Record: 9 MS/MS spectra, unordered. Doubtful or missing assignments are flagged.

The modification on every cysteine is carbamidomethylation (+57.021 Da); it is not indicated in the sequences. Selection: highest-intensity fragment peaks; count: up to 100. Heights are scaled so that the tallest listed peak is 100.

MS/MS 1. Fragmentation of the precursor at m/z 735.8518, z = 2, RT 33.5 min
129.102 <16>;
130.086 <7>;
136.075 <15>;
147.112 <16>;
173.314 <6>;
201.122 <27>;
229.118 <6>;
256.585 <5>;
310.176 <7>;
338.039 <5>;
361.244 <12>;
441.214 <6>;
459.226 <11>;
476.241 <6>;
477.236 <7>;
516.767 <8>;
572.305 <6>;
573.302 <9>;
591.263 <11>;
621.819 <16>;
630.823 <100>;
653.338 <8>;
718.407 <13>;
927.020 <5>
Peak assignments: nothing assigned
Peptide call: not identified
Observed mass: 1469.689 Da

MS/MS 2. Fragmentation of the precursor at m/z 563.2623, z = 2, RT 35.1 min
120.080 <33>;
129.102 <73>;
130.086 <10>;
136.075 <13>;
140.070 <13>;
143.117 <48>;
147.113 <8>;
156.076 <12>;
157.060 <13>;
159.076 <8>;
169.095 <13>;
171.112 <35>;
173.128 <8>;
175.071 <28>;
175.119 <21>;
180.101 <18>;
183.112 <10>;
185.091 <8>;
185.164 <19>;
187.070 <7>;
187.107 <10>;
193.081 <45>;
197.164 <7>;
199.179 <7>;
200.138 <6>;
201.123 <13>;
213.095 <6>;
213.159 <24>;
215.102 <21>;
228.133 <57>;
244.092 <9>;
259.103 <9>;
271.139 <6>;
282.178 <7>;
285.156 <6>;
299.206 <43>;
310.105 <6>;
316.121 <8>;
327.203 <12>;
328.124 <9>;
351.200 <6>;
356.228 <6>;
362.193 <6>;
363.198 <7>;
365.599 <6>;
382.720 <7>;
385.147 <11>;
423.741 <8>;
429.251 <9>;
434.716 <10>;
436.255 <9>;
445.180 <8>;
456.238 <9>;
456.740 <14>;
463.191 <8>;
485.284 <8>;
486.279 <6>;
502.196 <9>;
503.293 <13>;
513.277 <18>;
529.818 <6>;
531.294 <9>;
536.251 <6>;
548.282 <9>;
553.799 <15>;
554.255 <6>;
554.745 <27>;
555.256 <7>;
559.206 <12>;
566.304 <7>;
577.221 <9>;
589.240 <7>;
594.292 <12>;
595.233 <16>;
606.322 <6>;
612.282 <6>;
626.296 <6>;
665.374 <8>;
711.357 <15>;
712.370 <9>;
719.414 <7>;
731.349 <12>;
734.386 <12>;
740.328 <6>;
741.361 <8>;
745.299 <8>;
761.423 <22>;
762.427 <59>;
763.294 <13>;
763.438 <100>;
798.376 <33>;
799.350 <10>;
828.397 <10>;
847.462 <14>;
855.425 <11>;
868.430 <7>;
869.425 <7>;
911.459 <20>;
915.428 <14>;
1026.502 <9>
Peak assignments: nothing assigned
Peptide call: unidentified
Observed mass: 1124.510 Da

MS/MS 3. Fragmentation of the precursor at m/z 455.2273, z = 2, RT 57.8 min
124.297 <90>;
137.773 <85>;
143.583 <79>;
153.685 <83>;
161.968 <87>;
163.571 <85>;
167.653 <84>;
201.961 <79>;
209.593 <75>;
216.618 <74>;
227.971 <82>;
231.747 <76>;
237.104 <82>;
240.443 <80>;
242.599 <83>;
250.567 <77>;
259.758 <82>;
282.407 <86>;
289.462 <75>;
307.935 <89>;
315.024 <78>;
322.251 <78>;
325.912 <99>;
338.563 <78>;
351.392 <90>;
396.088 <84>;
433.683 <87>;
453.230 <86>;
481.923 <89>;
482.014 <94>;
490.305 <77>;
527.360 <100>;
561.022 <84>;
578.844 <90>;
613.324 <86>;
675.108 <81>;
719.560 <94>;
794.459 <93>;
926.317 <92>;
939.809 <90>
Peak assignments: 490.305 [y4]
Peptide call: GCTTTLTR
Assignment confidence: tentative
Observed mass: 908.440 Da

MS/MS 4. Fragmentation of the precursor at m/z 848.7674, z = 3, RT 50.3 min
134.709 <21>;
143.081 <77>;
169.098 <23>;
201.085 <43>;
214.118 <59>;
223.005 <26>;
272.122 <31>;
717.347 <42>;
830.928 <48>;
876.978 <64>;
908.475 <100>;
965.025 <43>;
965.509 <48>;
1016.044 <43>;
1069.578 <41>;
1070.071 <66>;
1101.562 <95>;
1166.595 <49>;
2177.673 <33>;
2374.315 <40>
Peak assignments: nothing assigned
Peptide call: not identified
Observed mass: 2543.280 Da

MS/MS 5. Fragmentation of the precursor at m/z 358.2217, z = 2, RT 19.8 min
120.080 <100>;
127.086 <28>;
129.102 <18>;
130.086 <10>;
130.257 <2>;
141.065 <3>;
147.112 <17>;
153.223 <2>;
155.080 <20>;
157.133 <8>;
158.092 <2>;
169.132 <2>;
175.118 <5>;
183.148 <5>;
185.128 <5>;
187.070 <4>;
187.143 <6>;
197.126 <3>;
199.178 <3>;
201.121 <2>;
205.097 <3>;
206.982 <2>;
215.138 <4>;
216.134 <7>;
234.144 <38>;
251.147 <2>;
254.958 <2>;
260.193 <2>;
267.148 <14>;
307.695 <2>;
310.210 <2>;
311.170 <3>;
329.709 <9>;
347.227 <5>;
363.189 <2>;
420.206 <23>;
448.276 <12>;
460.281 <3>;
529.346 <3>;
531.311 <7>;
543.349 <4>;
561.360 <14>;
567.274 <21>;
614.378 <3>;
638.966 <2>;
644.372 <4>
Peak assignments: 127.086 [a2], 129.102 [y1-H2O], 130.086 [y1-NH3], 147.112 [y1], 155.080 [b2], 216.134 [y2-H2O], 234.144 [y2], 329.709 [y6++], 347.227 [y3], 448.276 [y4], 543.349 [y5-H2O], 561.360 [y5]
Peptide call: GPLTISK
Assignment confidence: firm
Intensity explained: 41% | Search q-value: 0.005 | Source protein: GBD/FH3 domain-containing protein (frl-1, A0A7R9SVK3) | Observed mass: 714.429 Da

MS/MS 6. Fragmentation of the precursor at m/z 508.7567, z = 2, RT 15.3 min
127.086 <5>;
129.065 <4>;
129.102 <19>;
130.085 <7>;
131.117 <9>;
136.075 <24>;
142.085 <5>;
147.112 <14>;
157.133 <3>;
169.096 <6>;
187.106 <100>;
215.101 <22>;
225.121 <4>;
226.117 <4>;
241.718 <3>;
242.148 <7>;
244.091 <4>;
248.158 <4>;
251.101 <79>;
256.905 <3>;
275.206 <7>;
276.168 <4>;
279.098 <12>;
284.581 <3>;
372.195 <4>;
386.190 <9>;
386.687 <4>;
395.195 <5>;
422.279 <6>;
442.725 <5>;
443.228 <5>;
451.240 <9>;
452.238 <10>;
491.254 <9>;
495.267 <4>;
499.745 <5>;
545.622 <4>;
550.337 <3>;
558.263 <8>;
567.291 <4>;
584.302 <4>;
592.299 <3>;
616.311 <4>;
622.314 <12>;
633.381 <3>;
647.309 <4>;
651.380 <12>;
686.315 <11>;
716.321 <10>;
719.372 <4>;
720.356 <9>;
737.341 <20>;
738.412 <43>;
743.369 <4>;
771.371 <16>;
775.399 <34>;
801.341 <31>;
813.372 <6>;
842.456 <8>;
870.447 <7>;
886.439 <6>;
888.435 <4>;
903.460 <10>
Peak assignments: 129.102 [y1-H2O], 130.085 [y1-NH3], 136.075 [immonium Y], 147.112 [y1], 251.101 [a2], 275.206 [y2], 279.098 [b2], 422.279 [y3], 442.725 [y7-NH3++], 443.228 [y7-NH3++ isotope], 451.240 [y7++], 499.745 [precursor-H2O++], 550.337 [y4], 633.381 [y5-H2O], 651.380 [y5], 738.412 [y6]
Peptide call: DYSTQFKK
Assignment confidence: firm
Intensity explained: 36% | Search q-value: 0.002 | Source protein: Transcription elongation factor SPT4 (spt-4, Q9TZ93) | Observed mass: 1015.499 Da

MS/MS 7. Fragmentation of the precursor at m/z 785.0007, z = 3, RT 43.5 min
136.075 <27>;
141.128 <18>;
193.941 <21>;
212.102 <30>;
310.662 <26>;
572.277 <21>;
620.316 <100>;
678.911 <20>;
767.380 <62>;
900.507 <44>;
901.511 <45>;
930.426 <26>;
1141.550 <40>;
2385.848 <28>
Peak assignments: 136.075 [immonium Y], 212.102 [int(PN)], 310.662 [y5++], 620.316 [y5], 767.380 [y6], 1141.550 [y9]
Peptide call: DGAM(+15.99)AYESQGDAPNYFPNSFR
Assignment confidence: tentative
Observed mass: 2351.980 Da

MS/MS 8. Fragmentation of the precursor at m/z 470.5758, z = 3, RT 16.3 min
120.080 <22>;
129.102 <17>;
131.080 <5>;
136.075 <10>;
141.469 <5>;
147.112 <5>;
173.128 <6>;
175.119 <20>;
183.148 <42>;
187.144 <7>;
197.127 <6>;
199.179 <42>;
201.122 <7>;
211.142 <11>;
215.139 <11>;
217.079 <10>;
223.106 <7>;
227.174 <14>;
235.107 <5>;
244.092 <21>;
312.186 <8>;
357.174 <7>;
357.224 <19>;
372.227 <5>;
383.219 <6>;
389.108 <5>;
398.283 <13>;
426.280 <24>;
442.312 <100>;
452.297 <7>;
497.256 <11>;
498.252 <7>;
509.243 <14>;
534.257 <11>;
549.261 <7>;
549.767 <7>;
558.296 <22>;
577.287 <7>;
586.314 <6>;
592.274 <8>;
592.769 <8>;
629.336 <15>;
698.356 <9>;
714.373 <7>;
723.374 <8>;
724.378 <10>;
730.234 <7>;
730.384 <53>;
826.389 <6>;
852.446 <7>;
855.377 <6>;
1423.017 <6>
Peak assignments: 175.119 [y1], 199.179 [a2], 227.174 [b2], 497.256 [y4], 592.274 [y10++], 724.378 [y6], 852.446 [y7]
Peptide call: IIDSEQNLNAHR
Assignment confidence: good
Intensity explained: 16% | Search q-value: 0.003 | Source protein: CID domain-containing protein (tag-65, G5ED97) | Observed mass: 1408.706 Da

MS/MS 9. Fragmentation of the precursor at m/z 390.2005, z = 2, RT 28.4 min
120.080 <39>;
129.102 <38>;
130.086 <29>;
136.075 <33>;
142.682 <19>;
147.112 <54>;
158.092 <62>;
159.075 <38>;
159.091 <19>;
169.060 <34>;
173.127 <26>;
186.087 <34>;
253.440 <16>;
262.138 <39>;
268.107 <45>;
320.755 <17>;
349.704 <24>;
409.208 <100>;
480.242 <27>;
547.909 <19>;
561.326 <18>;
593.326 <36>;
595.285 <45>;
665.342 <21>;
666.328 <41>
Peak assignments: nothing assigned
Peptide call: unknown
Observed mass: 778.386 Da

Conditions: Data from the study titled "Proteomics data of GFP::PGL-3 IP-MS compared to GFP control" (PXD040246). The analysed material came from Caenorhabditis elegans. Recorded for this sample: material: embryos; treatment: heat stress (26 °C); extract: GFP-Trap immunoprecipitation. Proteolytic enzyme: trypsin. Fragmentation: HCD; instrument: Orbitrap Exploris 480.